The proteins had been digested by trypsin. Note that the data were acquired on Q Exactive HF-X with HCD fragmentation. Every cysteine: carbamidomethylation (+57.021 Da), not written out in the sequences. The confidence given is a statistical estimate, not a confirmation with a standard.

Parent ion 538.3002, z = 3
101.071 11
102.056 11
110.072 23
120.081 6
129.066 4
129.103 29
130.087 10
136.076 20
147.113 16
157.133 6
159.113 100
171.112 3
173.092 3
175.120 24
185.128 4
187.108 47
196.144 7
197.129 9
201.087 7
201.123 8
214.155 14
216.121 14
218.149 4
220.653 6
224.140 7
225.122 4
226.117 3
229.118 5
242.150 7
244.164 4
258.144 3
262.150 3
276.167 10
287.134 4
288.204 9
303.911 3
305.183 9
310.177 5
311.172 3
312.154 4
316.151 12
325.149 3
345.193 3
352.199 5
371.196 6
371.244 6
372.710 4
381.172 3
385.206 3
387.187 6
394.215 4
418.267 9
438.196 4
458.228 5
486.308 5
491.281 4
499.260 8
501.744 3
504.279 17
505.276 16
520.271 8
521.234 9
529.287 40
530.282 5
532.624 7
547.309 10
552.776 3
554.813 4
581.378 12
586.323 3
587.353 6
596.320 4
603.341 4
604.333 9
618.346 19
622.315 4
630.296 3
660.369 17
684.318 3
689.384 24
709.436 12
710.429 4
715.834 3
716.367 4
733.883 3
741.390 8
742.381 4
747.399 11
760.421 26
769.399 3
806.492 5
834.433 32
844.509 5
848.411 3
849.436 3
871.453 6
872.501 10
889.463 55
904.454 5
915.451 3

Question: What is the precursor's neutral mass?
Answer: 1611.879 Da, found by subtracting 1.00728 from the m/z and multiplying the difference by 3.

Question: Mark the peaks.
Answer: 147.113 -> y1 +K, 604.333 -> y5, 741.390 -> y6 +H, 371.196 -> y6++, 904.454 -> y7 +Y, 371.244 -> b3 +RLT, 581.378 -> b5 +PL, 709.436 -> b6 +Q, 872.501 -> b7 +Y, 505.276 -> b8++ +H, 554.813 -> b9++ +V, 733.883 -> b12++ +TQE, 129.103 -> y1-H2O, 130.087 -> y1-NH3, 258.144 -> y2-H2O, 387.187 -> y3-NH3, 586.323 -> y5-H2O, 660.369 -> b11-H2O++, 844.509 -> a7, 532.624 -> parent-NH3+++, 101.071 -> Q immonium, 102.056 -> E immonium, 110.072 -> H immonium, 136.076 -> Y immonium

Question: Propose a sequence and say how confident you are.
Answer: RLTPLQYHVTQEK, probability 99%
Probably co-isolated: SVEAAAELSAK [z=2] - 187.108 -> b2, 218.149 -> y2, 305.183 -> y3, 316.151 -> b3, 418.267 -> y4, 458.228 -> b5, 547.309 -> y5, 618.346 -> y6, 689.384 -> y7, 760.421 -> y8, 889.463 -> y9